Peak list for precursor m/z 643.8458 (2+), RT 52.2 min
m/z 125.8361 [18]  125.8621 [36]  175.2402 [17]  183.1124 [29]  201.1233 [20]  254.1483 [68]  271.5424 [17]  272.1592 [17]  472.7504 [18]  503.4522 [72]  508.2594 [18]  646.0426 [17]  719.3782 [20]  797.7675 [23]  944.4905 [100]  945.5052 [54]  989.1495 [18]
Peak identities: 719.3782 -> y7, 944.4905 -> y9 +PQ, 472.7504 -> y9^2+, 201.1233 -> b2 +VT, 272.1592 -> b3 +A, 183.1124 -> b2-H2O, 254.1483 -> b3-H2O
Ranked matches:
  VTAAPQSVCALRA [0.90]
Molecular formula: C54H95N17O17S; Calculated monoisotopic mass: 1285.6813 Da; Mass error: -3.3 ppm; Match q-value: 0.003; Protein: Alpha-2-macroglobulin (A2M, P01023); Taxon: Homo sapiens; Neutral mass: 1285.677 Da; Specificity: one end was not made by the enzyme; Stretches of unproven order: V1-T2, P5-Q6, S7-A13

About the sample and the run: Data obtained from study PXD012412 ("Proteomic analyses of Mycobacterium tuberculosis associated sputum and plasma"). Species listed for the study: Mycobacterium tuberculosis and Homo sapiens. Experimental condition: extract: FASP tryptic digest. Peptides were generated by digestion with trypsin. Measured on Q Exactive (HCD).